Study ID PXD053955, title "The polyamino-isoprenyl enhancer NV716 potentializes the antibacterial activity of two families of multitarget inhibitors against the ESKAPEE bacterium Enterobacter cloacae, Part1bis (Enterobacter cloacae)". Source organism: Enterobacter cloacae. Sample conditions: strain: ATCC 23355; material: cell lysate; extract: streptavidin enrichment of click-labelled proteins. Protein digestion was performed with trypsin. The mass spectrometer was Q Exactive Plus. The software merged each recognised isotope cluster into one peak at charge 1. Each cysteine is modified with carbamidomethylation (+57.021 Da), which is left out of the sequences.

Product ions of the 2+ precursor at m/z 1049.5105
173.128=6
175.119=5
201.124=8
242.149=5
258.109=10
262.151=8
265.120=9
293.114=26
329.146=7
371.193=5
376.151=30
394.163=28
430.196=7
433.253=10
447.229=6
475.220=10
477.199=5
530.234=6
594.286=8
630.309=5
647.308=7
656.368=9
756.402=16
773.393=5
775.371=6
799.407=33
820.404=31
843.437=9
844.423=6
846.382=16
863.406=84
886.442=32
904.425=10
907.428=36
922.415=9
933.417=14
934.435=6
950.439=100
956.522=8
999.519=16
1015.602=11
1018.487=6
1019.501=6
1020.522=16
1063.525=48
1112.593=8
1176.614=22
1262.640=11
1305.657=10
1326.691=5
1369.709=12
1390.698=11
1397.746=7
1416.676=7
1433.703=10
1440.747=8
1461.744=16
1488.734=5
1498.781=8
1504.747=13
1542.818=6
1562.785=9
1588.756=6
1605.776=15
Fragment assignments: y1 (175.119); y2 (262.151); y3 (433.253); y7 (863.406); y8 (950.439); y9 (1063.525); y10 (1176.614); y11 (1305.657); y12 (1433.703); y13 (1504.747); y14 (1605.776); b2 (293.114); b3 (394.163); b5 (594.286); b8 (922.415); y7-CH4SO (799.407); y7-NH3 (846.382); y8-CH4SO (886.442); y8-NH3 (933.417); y9-CH4SO (999.519); y12-CH4SO (1369.709); y12-NH3 (1416.676); y13-CH4SO (1440.747); y14-NH3 (1588.756); y15-NH3²⁺ (844.423); b3-H2O (376.151); b4-H2O (475.220); b6-H2O (647.308); b7-H2O (775.371); b9-NH3 (1018.487); a2 (265.120); internal-TV-CO (173.128); internal-TV (201.124); internal-QE (258.109); internal-AQE (329.146); internal-QEL (371.193); internal-TAQE (430.196)
Best match: YETVTAQELLSPM(+15.99)ADK(+43.01)SR
How sure: very likely
Elemental formula: C88H144N24O33S; Precursor mass error: +0.8 ppm; Cleavages seen: 13 of 17; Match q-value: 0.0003; Observed mass: 2097.006 Da